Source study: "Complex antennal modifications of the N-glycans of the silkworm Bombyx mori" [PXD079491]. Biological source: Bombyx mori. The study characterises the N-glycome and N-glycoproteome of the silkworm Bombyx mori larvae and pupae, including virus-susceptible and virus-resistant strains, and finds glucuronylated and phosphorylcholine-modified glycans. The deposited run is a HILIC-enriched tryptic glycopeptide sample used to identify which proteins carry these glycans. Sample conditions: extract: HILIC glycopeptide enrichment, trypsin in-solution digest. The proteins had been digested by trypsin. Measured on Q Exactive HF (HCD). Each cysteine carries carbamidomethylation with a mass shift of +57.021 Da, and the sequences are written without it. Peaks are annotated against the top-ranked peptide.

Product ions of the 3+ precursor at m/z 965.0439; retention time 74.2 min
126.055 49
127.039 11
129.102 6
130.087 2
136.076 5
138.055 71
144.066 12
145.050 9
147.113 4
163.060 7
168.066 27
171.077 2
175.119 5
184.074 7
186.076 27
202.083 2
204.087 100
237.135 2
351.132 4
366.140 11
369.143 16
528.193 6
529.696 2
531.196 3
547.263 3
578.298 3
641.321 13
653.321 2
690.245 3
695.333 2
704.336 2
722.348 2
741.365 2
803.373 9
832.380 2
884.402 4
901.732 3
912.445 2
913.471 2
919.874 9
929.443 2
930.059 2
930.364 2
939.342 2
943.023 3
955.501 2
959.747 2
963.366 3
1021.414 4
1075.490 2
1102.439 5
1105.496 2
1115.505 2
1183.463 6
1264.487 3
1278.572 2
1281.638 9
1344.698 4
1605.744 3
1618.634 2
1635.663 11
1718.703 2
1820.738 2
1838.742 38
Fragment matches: y1-H2O (129.102), y1-NH3 (130.087), immonium Y (136.076), HexNAc fragment oxonium (138.055), HexNAc fragment oxonium (144.066), y1 (147.113), HexNAc-2H2O oxonium (168.066), b2-H2O (184.074), HexNAc-H2O oxonium (186.076), b2 (202.083), HexNAc oxonium (204.087), HexHexNAc oxonium (366.140), Hex2HexNAc oxonium (528.193), y5 (578.298), y6 (741.365), Y1²⁺ (919.874), Y2²⁺ (1021.414), y9 (1075.490), Y3²⁺ (1102.439), Y4²⁺ (1183.463), Y5²⁺ (1264.487), Y0 (1635.663), Y1 (1838.742)
Putative peptide: SNEDDYGN[Glycan:HexNAc3Hex4]YTCGLK
Confidence: fairly confident
Mods: an N-glycan of composition HexNAc3Hex4 on N8; Calculated monoisotopic mass: 2892.1013 Da; Mass error: +3.0 ppm; Bonds covered: 5 of 13; Precursor neutral mass: 2892.110 Da